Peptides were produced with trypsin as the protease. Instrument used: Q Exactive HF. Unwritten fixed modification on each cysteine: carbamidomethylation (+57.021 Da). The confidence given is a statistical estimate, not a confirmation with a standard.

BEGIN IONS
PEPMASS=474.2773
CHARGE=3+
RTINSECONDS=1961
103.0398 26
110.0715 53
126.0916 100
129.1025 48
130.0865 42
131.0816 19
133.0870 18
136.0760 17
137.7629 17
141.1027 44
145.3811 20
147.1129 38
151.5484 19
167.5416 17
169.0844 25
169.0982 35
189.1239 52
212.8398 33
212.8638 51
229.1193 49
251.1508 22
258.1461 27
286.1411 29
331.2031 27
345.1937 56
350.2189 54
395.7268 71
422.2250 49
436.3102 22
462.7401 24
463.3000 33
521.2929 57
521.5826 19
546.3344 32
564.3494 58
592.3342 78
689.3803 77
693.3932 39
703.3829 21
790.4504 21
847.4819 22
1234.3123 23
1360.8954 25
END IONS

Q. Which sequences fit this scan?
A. VLHLTPAPAVSSTK, probability 0.99

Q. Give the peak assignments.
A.
  110.0715 imm. H
  129.1025 y1-H2O
  130.0865 y1-NH3
  141.1027 int PA-CO
  147.1129 y1
  169.0982 int PA
  251.1508 int LH
  258.1461 int AVS
  331.2031 b6 2+
  345.1937 y7 2+
  350.2189 b3
  422.2250 y4
  463.3000 b4
  521.2929 y5
  546.3344 b5-H2O
  564.3494 b5
  592.3342 y6
  689.3803 y7

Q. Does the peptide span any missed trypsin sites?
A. No.

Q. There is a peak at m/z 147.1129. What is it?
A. At m/z 147.1129 the ion is y1, which denotes the last residue (K), charge 1+.